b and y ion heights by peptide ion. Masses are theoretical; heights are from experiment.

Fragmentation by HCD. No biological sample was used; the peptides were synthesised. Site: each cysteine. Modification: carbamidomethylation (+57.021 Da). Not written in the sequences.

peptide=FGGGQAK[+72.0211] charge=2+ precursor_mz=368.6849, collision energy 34
589.29  100 <y6>
532.27  28 <y5>
475.25  1 <y4>
219.13  1 <y1>
205.10  9 <b2>

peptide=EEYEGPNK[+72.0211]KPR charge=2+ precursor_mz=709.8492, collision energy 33
1160.61  25 <y9>
1019.43  2 <b8>
997.54  41 <y8>
868.50  100 <y7>
811.48  38 <y6>
714.43  5 <y5>
645.33  5 <y10^2>
600.38  8 <y4>
580.81  28 <y9^2>
551.20  2 <b4>
499.27  10 <y8^2>
434.75  38 <y7^2>
422.16  8 <b3>
406.24  11 <y6^2>
400.27  14 <y3>
272.17  38 <y2>
259.09  38 <b2>
175.12  23 <y1>

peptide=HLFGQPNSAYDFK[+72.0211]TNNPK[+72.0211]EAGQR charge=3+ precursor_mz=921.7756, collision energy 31
1577.74  5 <b13>
1386.70  12 <y11>
1377.62  16 <b12>
1230.55  23 <b11>
1186.58  37 <y10>
1115.53  8 <b10>
1102.52  18 <b18^2>
1085.53  32 <y9>
985.47  3 <y16^2>
971.49  20 <y8>
952.46  12 <b9>
896.92  1 <b15^2>
881.43  10 <b8>
857.45  100 <y7>
839.90  2 <b14^2>
794.39  15 <b7>
760.39  25 <y6>
693.85  3 <y11^2>
689.31  12 <b12^2>
593.79  1 <y10^2>
583.30  49 <b5>
560.28  25 <y5>
486.25  7 <y8^2>
476.74  2 <b9^2>
455.24  6 <b4>
441.22  10 <b8^2>
431.24  49 <y4>
429.23  67 <y7^2>
398.22  21 <b3>
397.70  6 <b7^2>
360.20  40 <y3>
303.18  13 <y2>
292.15  4 <b5^2>
251.15  31 <b2>
175.12  50 <y1>

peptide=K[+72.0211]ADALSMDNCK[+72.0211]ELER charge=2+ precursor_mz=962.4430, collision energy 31
1378.60  5 <b11>
1266.55  2 <y9>
826.87  5 <y13^2>
810.87  11 <b13^2>
571.31  12 <b5>
546.29  32 <y4>
510.74  1 <y7^2>
458.22  42 <b4>
417.25  6 <y3>
387.19  100 <b3>
304.16  16 <y2>
272.16  24 <b2>
175.12  92 <y1>

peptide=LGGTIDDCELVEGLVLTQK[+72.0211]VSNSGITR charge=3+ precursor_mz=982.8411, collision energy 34
1644.93  3 <y15>
1474.82  7 <y13>
1375.75  41 <y12>
1359.61  7 <b13>
1336.18  52 <b25^2>
1262.67  67 <y11>
1161.62  42 <y10>
1033.56  64 <y9>
833.45  96 <y8>
734.38  100 <y7>
672.32  5 <b7>
647.35  26 <y6>
581.31  4 <y10^2>
557.29  5 <b6>
533.30  19 <y5>
446.27  19 <y4>
442.27  6 <b5>
389.25  5 <y3>
329.18  18 <b4>
276.17  32 <y2>
228.13  7 <b3>
175.12  34 <y1>
171.11  7 <b2>

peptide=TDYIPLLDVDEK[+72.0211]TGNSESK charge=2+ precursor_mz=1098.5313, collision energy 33
1703.83  69 <y15>
1606.78  7 <y14>
1493.70  27 <y13>
1380.61  36 <y12>
1265.59  22 <y11>
1166.52  34 <y10>
1051.49  21 <y9>
922.45  17 <y8>
852.42  17 <y15^2>
816.45  3 <b7>
722.33  31 <y7>
703.37  4 <b6>
621.28  22 <y6>
590.28  7 <b5>
564.26  4 <y5>
493.23  9 <b4>
450.22  7 <y4>
380.15  100 <b3>
234.14  10 <y2>
217.08  45 <b2>
147.11  4 <y1>

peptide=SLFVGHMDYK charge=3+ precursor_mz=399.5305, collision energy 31
849.39  2 <y7>
772.38  1 <b7>
750.32  23 <y6>
693.30  1 <y5>
641.34  1 <b6>
556.24  4 <y4>
498.73  12 <y8^2>
447.26  7 <b4>
425.20  13 <y3>
425.20  13 <y7^2>
375.67  3 <y6^2>
348.19  5 <b3>
347.15  5 <y5^2>
310.18  28 <y2>
278.63  1 <y4^2>
201.12  55 <b2>
147.11  100 <y1>

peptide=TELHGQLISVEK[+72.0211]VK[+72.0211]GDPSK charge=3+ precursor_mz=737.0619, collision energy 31
1506.82  5 <b13>
1407.75  1 <b12>
1230.66  2 <y10>
1207.63  13 <b11>
1131.59  31 <y9>
1078.59  4 <b10>
1002.55  8 <y8>
979.52  20 <b9>
892.49  5 <b8>
853.97  3 <b14^2>
836.46  2 <y14^2>
802.43  21 <y7>
779.40  31 <b7>
715.89  12 <y12^2>
704.38  15 <b12^2>
703.36  58 <y6>
666.32  23 <b6>
615.83  7 <y10^2>
604.32  5 <b11^2>
503.25  30 <y5>
501.78  6 <y8^2>
490.26  5 <b9^2>
401.72  4 <y7^2>
352.18  16 <y6^2>
331.20  56 <y3>
241.12  5 <b4^2>
234.14  4 <y2>
231.10  2 <b2>
166.10  1 <y3^2>
147.11  100 <y1>

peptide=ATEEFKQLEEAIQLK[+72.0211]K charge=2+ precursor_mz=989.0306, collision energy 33
1271.72  100 <y10>
1030.58  43 <y8>
901.54  36 <y7>
773.95  56 <y12^2>
772.49  57 <y6>
636.36  19 <y10^2>
347.23  62 <y2>
302.13  17 <b3>
173.09  22 <b2>
147.11  13 <y1>

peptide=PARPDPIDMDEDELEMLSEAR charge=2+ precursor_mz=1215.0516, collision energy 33
1892.83  43 <y16>
1723.75  3 <b15>
1682.69  4 <y14>
1567.66  18 <y13>
1481.62  4 <b13>
1436.62  4 <y12>
1352.58  7 <b12>
1321.59  14 <y11>
1237.55  4 <b11>
1192.55  4 <y10>
1131.01  3 <y19^2>
1108.51  9 <b10>
1077.52  17 <y9>
948.48  4 <y8>
946.92  3 <y16^2>
862.44  21 <b8>
835.40  2 <y7>
797.86  3 <b14^2>
741.31  4 <b13^2>
706.36  8 <y6>
537.28  100 <b5>
325.20  14 <b3>
246.16  12 <y2>
175.12  8 <y1>

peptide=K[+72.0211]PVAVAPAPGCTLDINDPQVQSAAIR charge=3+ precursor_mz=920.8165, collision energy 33
1640.86  21 <y15>
1426.73  31 <y13>
977.99  29 <y18^2>
969.55  100 <y9>
872.49  26 <y8>
713.87  27 <y13^2>
517.31  51 <y5>
485.28  22 <y9^2>
359.24  13 <y3>
298.18  37 <b2>
175.12  82 <y1>

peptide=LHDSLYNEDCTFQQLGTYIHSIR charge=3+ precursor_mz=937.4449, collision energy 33
1495.62  6 <b12>
1462.78  11 <y12>
1348.55  11 <b11>
1315.71  19 <y11>
1187.65  33 <y10>
1087.47  20 <b9>
1059.59  54 <y9>
972.44  10 <b8>
946.51  100 <y8>
889.49  15 <y7>
843.40  12 <b7>
788.44  13 <y6>
729.36  21 <b6>
625.38  16 <y5>
566.29  13 <b5>
512.29  29 <y4>
453.21  11 <b4>
375.24  20 <y3>
366.18  11 <b3>
288.20  9 <y2>
256.65  5 <y4^2>
251.15  37 <b2>
175.12  39 <y1>

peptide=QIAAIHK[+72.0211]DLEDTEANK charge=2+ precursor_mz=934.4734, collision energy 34
1626.80  35 <y14>
1555.76  19 <y13>
1484.72  22 <y12>
1371.64  100 <y11>
1306.66  17 <b11>
1234.58  79 <y10>
1191.64  18 <b10>
1062.59  15 <b9>
1034.46  58 <y9>
949.51  14 <b8>
919.44  39 <y8>
813.90  25 <y14^2>
806.35  19 <y7>
686.32  56 <y11^2>
677.31  37 <y6>
634.37  35 <b6>
562.28  70 <y5>
497.31  16 <b5>
461.24  32 <y4>
384.22  86 <b4>
332.19  88 <y3>
313.19  54 <b3>
261.16  97 <y2>
242.15  53 <b2>
147.11  57 <y1>

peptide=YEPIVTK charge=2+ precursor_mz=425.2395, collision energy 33
503.25  5 <b4>
460.31  39 <y4>
390.17  24 <b3>
347.23  100 <y3>
293.11  30 <b2>
248.16  3 <y2>
147.11  18 <y1>